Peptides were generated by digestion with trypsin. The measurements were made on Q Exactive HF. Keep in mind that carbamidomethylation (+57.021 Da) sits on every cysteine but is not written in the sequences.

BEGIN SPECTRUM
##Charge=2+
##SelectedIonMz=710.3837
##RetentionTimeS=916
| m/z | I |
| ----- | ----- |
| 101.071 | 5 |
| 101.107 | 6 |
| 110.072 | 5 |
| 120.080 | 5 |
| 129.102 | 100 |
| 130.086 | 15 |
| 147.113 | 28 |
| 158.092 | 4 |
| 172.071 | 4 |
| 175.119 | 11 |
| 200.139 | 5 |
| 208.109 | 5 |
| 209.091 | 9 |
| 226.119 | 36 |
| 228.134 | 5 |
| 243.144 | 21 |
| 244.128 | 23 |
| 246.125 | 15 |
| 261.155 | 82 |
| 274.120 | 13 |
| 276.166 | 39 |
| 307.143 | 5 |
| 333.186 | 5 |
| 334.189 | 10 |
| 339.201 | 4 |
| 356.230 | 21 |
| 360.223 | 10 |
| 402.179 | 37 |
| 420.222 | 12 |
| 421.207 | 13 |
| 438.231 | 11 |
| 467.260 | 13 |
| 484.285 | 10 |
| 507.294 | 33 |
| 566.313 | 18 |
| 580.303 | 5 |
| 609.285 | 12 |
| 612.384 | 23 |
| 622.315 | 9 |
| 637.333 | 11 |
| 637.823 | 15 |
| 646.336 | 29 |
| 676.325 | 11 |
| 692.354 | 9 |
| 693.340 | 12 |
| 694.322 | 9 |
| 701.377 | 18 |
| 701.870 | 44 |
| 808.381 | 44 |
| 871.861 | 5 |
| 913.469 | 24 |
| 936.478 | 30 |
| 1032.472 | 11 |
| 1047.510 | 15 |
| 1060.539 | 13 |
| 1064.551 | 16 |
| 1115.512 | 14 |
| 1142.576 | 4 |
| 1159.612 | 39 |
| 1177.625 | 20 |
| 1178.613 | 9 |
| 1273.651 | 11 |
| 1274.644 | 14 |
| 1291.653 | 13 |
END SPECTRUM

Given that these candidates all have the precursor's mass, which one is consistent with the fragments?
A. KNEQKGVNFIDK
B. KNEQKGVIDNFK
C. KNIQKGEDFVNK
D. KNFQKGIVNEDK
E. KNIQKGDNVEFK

Answer: C

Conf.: firm, 99%
Ions assigned: 101.07 = Imm-Q | 101.11 = a1 | 120.08 = Imm-F | 129.10 = y1-H2O | 130.09 = y1-NH3 | 147.11 = y1 | 200.14 = int(NI-CO) | 226.12 = b2-NH3 | 228.13 = int(NI) | 243.14 = b2 | 244.13 = y2-NH3 | 261.16 = y2 | 339.20 = b3-NH3 | 356.23 = b3 | 360.22 = y3 | 467.26 = b4-NH3 | 484.29 = b4 | 507.29 = y4 | 580.30 = b10++ | 612.38 = b5 | 622.32 = y5 | 637.33 = b11++ | 637.82 = y11-NH3++ | 646.34 = y11++ | 701.38 = prec-H2O++ | 701.87 = prec-NH3++ | 808.38 = y7 | 913.47 = b8 | 936.48 = y8 | 1047.51 = y9-NH3 | 1060.54 = b9 | 1064.55 = y9 | 1142.58 = b10-NH3 | 1159.61 = b10 | 1177.63 = y10 | 1273.65 = b11 | 1274.64 = y11-NH3 | 1291.65 = y11